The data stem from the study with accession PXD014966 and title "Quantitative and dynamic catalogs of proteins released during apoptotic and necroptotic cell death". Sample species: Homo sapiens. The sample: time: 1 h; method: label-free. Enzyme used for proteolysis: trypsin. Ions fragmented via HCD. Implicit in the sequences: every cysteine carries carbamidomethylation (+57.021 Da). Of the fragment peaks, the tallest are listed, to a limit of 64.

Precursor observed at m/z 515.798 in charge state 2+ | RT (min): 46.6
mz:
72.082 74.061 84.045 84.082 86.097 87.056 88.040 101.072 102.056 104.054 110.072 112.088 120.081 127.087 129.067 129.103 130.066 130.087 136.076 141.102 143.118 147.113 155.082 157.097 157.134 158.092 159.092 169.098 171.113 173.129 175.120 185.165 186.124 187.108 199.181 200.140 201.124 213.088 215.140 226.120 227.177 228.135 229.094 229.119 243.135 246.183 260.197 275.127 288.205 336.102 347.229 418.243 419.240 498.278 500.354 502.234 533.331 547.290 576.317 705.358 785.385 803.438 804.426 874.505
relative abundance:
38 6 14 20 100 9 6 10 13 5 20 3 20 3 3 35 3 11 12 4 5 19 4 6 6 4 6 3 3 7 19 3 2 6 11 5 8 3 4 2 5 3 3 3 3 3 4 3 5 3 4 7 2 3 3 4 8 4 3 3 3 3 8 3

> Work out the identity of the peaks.
72.082 is Imm-V; 84.082 is Imm-K-NH3; 86.097 is Imm-L/I; 87.056 is Imm-N; 129.103 is a2; 130.087 is y1-NH3; 147.113 is y1; 157.097 is b2; 169.098 is internal-SV-H2O; 173.129 is internal-IS-CO; 187.108 is internal-SV; 200.140 is internal-NI-CO; 201.124 is internal-IS; 228.135 is internal-NI; 229.094 is internal-NN; 260.197 is y2; 347.229 is y3; 533.331 is y5; 874.505 is y8

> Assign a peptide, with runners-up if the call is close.
GVNNISVSLK
Confidence in the match: 0.98
Other candidates: none found